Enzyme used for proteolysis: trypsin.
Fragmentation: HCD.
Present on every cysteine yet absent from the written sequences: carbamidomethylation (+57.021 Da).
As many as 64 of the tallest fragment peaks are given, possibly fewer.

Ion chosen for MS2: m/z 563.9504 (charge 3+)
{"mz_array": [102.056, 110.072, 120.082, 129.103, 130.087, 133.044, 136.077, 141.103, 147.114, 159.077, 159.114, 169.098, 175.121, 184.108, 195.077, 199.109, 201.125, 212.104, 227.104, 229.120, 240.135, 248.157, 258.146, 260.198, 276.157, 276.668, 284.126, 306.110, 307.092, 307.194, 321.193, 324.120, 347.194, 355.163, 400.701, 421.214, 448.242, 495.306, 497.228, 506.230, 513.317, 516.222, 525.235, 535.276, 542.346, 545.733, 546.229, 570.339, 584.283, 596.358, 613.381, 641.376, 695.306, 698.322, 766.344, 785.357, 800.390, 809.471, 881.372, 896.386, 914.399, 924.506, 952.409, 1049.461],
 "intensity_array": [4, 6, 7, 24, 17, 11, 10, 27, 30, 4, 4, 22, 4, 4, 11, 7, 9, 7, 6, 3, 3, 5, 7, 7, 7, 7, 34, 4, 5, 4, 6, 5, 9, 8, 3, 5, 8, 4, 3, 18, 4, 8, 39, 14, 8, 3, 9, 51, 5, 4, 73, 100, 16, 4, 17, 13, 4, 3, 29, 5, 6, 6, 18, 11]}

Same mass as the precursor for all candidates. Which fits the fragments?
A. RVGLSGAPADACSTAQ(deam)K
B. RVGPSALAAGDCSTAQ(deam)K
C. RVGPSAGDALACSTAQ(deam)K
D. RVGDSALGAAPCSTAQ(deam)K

A
Ion matches (b and y): 16 for A, 6 for B, 8 for C and 6 for D.

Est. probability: 99%
Fragment assignments: b7 641.376, a7 613.381, b6 570.339, y10++ 525.235, internal PAD 284.126, y1 147.114, y8 881.372, internal AP-CO 141.103, y1-H2O 129.103, internal AP 169.098, y9 952.409, y1-NH3 130.087, y7 766.344, y6 695.306, y5 535.276, y10 1049.461, imm. C(cam) 133.044, y3 347.194, internal LS 201.125, a6 542.346, internal APAD 355.163, y4 448.242, b2-NH3++ 120.082, y2-H2O 258.146, b6-H2O++ 276.668, y2 276.157, b7++ 321.193, b5-H2O++ 248.157, b5 513.317, b5-H2O 495.306, internal APA 240.135, b9 809.471